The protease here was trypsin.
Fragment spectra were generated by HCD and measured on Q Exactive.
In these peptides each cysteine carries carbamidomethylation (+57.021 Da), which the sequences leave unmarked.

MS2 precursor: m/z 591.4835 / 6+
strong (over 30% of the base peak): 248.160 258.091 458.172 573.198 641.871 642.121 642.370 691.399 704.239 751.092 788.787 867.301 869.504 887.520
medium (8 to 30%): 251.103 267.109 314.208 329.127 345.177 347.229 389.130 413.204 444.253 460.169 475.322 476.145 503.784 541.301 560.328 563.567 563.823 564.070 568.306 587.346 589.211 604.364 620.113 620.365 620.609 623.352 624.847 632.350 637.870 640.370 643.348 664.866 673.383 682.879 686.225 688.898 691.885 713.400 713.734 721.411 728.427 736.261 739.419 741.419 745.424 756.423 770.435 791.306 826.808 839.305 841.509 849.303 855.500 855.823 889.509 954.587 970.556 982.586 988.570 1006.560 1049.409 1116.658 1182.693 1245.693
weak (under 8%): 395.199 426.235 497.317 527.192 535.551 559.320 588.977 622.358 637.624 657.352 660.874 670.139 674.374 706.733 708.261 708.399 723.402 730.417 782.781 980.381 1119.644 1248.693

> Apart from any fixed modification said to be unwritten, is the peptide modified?
No reportable modification.

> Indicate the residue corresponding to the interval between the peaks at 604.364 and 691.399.
The match is serine (S): gap 87.035, residue mass 87.032.

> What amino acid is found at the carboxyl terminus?
Lysine, symbol K.

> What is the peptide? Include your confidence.
1. MPCAEDYLSLILNRLCVLHEKTPVSEKVTK	confident, 99%

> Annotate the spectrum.
248.160	y2
347.229	y3
475.322	y4
604.364	y5
691.399	y6
887.520	y8
988.570	y9
1116.658	y10
1245.693	y11
623.352	y11^2
691.885	y12^2
713.400	y18^3
751.092	y19^3
788.787	y20^3
855.500	y22^3
389.130	b3
460.169	b4
589.211	b5
704.239	b6
867.301	b7
980.381	b8
587.346	y5-NH3
673.383	y6-H2O
674.374	y6-NH3
869.504	y8-H2O
970.556	y9-H2O
682.879	y12-H2O^2
739.419	y13-H2O^2
686.225	b6-H2O
1049.409	b9-H2O
839.305	a7
258.091	internal PC
267.109	internal HE
314.208	internal LSL
329.127	internal PCA
345.177	internal SEK
413.204	internal PVSE
458.172	internal PCAE
476.145	internal CAED
497.317	internal ILNR
541.301	internal PVSEK
573.198	internal PCAED
640.370	internal PVSEKV
736.261	internal PCAEDY
713.734	y18^3 isotope

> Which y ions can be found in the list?
y2, y3, y4, y5, y6, y8, y9, y10, y11, y12, y18, y19, y20 and y22.